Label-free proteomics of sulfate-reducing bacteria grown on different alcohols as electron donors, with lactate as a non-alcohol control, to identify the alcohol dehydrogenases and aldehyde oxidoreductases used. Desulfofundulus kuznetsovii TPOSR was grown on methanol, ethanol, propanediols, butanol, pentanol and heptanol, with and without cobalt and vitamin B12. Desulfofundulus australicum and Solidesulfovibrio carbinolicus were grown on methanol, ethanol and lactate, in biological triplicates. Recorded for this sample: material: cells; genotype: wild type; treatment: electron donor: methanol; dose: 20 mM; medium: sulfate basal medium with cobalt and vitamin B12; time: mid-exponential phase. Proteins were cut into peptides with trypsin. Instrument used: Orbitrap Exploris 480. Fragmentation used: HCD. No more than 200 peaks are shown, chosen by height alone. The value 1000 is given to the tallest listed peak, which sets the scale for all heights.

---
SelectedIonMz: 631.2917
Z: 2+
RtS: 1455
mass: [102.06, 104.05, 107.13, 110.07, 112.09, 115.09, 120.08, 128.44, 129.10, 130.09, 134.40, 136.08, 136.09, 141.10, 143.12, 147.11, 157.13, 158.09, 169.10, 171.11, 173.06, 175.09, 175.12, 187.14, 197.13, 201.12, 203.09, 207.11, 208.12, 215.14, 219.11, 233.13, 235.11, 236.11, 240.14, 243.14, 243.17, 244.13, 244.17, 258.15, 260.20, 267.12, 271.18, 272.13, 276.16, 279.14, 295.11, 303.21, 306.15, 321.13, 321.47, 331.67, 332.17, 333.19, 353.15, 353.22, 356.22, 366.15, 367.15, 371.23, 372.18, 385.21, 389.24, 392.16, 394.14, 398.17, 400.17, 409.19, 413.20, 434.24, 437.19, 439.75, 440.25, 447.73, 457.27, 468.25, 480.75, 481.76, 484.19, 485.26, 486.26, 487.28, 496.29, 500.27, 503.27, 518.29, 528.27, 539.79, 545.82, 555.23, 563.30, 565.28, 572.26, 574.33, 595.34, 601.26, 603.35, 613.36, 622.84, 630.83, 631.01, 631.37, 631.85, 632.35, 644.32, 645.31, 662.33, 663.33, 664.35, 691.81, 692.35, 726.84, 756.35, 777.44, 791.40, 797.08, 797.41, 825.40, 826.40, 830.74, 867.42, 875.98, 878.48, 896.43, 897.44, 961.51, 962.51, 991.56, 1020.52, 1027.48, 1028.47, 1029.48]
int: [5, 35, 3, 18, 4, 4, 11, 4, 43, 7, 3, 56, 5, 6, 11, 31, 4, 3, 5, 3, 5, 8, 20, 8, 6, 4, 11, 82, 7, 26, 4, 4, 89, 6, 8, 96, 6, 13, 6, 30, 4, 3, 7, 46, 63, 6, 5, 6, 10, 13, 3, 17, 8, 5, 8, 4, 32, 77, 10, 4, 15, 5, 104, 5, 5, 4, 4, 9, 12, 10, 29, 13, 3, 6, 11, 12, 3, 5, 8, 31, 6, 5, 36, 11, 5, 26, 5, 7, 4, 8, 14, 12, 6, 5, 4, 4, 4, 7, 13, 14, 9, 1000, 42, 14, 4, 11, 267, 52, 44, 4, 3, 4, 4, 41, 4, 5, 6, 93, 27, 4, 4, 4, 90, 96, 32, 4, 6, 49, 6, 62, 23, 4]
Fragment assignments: 175.12: y1 +R; 333.19: y3 +TG; 434.24: y4 +T; 565.28: y5 +M; 662.33: y6 +P; 331.67: y6++; 825.40: y7 +Y; 413.20: y7++; 896.43: y8 +A; 1027.48: y9 +M; 235.11: b2 +AY; 366.15: b3 +M; 437.19: b4 +A; 158.09: y1-NH3; 644.32: y6-H2O; 645.31: y6-NH3; 207.11: a2; 409.19: a4; 175.09: internal MA-CO; 203.09: internal MA; 267.12: internal YM-CO; 295.11: internal YM; 392.16: internal YPM; 104.05: imm. M; 112.09: imm. R-NH3; 136.08: imm. Y; 208.12: a2 M+1; 236.11: b2 M+1; 367.15: b3 M+1; 663.33: y6 M+1; 826.40: y7 M+1; 897.44: y8 M+1
Leading candidate: AYMAYPMTTGR - 99%
PTMs: none; Formula: C55H84N14O16S2; Calculated monoisotopic mass: 1260.5631 Da; Matched intensity: 33%; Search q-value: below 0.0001; Source protein: Peroxiredoxin (C3Y92_04570, A0A4P6HJC4); Location: 141-151; Precursor neutral mass: 1260.569 Da; Stretches of unproven order: A1-Y2, T9-G10